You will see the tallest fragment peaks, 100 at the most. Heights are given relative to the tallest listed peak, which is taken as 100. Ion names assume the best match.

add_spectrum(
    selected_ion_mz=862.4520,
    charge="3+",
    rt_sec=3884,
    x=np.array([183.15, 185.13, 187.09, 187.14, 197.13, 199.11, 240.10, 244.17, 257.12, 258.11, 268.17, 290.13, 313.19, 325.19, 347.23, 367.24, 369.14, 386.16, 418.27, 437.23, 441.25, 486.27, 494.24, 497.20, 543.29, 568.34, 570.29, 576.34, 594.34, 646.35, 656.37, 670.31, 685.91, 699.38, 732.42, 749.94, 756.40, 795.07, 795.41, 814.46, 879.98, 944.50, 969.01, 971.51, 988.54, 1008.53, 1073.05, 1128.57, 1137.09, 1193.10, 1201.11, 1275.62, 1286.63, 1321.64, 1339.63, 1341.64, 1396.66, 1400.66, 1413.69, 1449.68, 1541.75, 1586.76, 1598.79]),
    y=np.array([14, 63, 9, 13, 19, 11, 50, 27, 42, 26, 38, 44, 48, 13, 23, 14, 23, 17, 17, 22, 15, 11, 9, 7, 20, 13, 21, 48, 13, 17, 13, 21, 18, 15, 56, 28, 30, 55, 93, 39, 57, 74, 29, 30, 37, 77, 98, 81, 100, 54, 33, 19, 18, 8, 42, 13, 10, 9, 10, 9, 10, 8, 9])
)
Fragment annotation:
- y(3), 347.23
- y(4), 418.27
- y(6), 576.34
- y(8), 732.42
- y(10), 988.54
- y(13)(2+), 685.91
- y(14)(2+), 749.94
- y(15)(2+), 814.46
- y(16)(2+), 879.98
- y(17)(2+), 944.50
- y(18)(2+), 1008.53
- y(19)(2+), 1073.05
- y(20)(2+), 1137.09
- y(21)(2+), 1201.11
- b(2), 185.13
- b(3), 313.19
- b(4), 441.25
- b(5), 570.29
- y(10)-NH3, 971.51
- y(20)-NH3(2+), 1128.57
- internal QE-H2O, 240.10
- internal QQ, 257.12
- internal QE, 258.11
Sequences that fit:
1. ALQQEQEMEQRLLQQGVGTASIK | 99%
Precursor mass error: +2.4 ppm
Cleavages seen: 14 of 22
Protein's organism: Mus musculus
Measured neutral mass: 2584.334 Da

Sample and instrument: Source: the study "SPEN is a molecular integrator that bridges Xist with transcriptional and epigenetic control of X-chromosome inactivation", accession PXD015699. Sample origin: Mus musculus. The sample: material: nuclear extract; extract: GFP-trap immunoprecipitate. Protease for the digest: trypsin. MS2 spectra: HCD, acquired on Q Exactive HF-X.